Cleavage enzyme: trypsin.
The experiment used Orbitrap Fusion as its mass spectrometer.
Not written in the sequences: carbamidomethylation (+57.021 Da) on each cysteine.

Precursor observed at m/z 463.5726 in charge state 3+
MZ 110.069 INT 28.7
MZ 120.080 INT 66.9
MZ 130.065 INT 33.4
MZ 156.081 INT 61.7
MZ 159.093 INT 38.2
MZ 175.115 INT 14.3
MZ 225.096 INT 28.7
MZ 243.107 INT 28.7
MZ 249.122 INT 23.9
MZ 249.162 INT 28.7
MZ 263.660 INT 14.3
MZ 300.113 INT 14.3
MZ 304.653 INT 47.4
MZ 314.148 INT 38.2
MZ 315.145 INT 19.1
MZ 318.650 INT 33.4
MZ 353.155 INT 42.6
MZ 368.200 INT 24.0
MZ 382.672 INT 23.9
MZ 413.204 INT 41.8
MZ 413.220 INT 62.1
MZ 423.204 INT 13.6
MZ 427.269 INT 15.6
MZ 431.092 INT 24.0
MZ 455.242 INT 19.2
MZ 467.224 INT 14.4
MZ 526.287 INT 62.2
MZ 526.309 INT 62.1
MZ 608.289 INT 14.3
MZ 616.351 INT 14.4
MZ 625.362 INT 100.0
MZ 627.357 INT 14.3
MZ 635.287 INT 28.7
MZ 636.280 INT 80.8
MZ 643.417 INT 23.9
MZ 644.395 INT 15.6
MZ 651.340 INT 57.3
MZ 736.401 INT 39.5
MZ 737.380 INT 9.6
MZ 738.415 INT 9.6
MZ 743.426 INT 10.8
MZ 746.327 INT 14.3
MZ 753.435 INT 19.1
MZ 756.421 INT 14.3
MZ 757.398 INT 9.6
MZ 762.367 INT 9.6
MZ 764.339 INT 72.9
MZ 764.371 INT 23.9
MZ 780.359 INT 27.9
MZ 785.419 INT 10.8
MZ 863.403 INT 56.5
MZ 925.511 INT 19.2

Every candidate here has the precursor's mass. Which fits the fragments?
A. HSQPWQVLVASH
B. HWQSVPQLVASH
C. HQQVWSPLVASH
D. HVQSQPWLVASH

Candidate A. The matched b and y ions number 13 for A, 5 for B, 5 for C and 5 for D.

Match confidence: firm
Fragment matches: Imm-H 110.069; Imm-W 159.093; b2 225.096; y2 243.107; y3 314.148; int(WQ) 315.145; b5 2+ 318.650; b3 353.155; b6 2+ 382.672; y4 413.220; b7-H2O 2+ 423.204; y5 526.309; a5 608.289; y6 625.362; b5 636.280; y7-NH3 736.401; b6-H2O 746.327; y7 753.435; b6 764.339; b7 863.403